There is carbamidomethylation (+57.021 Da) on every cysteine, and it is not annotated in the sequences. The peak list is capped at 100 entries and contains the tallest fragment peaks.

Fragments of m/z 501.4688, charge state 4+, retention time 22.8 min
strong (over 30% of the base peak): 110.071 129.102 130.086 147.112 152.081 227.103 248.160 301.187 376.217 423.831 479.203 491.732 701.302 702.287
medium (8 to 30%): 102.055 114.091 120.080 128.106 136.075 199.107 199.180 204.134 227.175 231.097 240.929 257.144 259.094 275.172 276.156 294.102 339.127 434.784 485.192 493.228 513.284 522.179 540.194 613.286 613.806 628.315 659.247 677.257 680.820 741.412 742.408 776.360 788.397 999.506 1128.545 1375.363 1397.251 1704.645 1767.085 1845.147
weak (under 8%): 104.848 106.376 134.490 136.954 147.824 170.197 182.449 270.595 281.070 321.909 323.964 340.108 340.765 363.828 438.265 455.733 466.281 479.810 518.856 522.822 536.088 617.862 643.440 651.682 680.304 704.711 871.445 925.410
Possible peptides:
- [Acetyl]-CHAEHTPEEEIDHTGAK 0.99
Monoisotopic mass: 2001.8487 Da
Share of listed intensity explained: 38%
Bonds covered: 9 of 16
Order not fixed by the main ion series: C1-H2, A3-E4, P7-I11, G15-A16
Interpreted peaks: immonium E = 102.055 | immonium H = 110.071 | y1-H2O+ = 129.102 | y1-NH3+ = 130.086 | y1+ = 147.112 | y5++ = 257.144 | b4++ = 270.595 | y3+ = 275.172 | b5++ = 339.127 | b2+ = 340.108 | y4+ = 376.217 | int. PEEE = 485.192 | y9-NH3++ = 491.732 | y5+ = 513.284 | b4-H2O+ = 522.179 | b4+ = 540.194 | y11++ = 613.286 | y6+ = 628.315 | b5-H2O+ = 659.247 | b5+ = 677.257

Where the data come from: Organism(s): Homo sapiens. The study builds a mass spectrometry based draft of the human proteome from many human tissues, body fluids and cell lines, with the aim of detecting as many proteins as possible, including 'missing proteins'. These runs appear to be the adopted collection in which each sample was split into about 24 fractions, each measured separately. Peptides were produced with trypsin as the protease. The fragmentation method was HCD.